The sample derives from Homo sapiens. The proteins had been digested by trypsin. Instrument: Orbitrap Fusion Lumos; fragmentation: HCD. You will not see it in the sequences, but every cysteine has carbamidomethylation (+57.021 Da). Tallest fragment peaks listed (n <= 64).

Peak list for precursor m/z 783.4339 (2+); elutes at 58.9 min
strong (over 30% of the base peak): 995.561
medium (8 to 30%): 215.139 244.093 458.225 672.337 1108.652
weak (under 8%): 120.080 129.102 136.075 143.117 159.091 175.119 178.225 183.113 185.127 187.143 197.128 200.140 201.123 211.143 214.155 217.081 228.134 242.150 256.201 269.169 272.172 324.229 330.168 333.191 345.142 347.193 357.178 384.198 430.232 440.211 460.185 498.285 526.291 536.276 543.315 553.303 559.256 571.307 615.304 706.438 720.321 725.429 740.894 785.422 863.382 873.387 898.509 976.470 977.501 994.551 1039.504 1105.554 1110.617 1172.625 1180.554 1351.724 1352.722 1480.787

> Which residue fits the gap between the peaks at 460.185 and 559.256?
The separation is 99.071, consistent with valine (V) at residue mass 99.068.

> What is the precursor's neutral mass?
(m/z − 1.00728) × 2 = 1564.853 Da.

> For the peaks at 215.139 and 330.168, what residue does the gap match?
The observed gap, 115.029, agrees with the residue mass of aspartate (D), 115.027.

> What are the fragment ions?
| m/z | ion |
|---|---|
| 185.127 | y1 |
| 187.143 | a2 |
| 197.128 | b2-H2O |
| 211.143 | internal LP |
| 214.155 | internal QL-CO |
| 215.139 | b2 |
| 217.081 | internal TD |
| 242.150 | internal QL |
| 244.093 | internal DQ |
| 324.229 | internal LPL |
| 330.168 | b3 |
| 345.142 | internal TDQ |
| 357.178 | internal DQL |
| 430.232 | a4 |
| 440.211 | b4-H2O |
| 458.225 | b4 |
| 460.185 | y3 |
| 498.285 | y8 2+ |
| 543.315 | a5 |
| 553.303 | b5-H2O |
| 559.256 | y4 |
| 571.307 | b5 |
| 672.337 | y5 |
| 785.422 | y6 |
| 898.509 | y7 |
| 995.561 | y8 |
| 1108.652 | y9 |
| 1351.724 | y11 |
| 1352.722 | y11 M+1 |

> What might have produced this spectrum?
1) LTDQLPLIIVCDR[Label:13C(6)15N(4)] (prob. 99%)

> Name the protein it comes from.
Clathrin heavy chain 2 (CLTCL1, P53675), residues 768 to 780 (other genes whose proteins hold it: 1).

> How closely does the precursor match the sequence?
Calculation gives m/z 783.4334, hence an error of +0.6 ppm.